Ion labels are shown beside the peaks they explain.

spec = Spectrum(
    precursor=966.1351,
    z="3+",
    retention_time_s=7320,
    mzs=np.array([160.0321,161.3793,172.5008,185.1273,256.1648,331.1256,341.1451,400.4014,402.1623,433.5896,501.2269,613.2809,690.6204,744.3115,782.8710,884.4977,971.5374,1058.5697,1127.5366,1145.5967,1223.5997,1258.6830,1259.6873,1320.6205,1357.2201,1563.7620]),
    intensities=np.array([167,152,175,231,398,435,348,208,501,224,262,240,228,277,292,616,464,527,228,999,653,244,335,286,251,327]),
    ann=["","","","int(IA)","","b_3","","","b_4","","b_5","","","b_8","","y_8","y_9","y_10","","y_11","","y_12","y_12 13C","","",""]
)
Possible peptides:
- TNDAVDGATESAELTYISSSPDEIALVK - 90%
Monoisotopic mass: 2895.3873 Da | Error: -1.3 ppm | Matched intensity: 54% | Source protein: Phospholipid-transporting ATPase IG (ATP11C, Q8NB49) | Position in protein: 479-506 | Protein's organism: Homo sapiens | Observed mass: 2895.383 Da

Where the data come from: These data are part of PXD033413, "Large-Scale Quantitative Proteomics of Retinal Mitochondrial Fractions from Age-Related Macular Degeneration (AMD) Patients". The biological source of the sample is Homo sapiens. Sample details: material: retinal pigment epithelium, organelle-enriched fraction; clinical group: no AMD (Minnesota Grading System stage 1). Proteins were digested with trypsin. Instrument used: Orbitrap Fusion Lumos.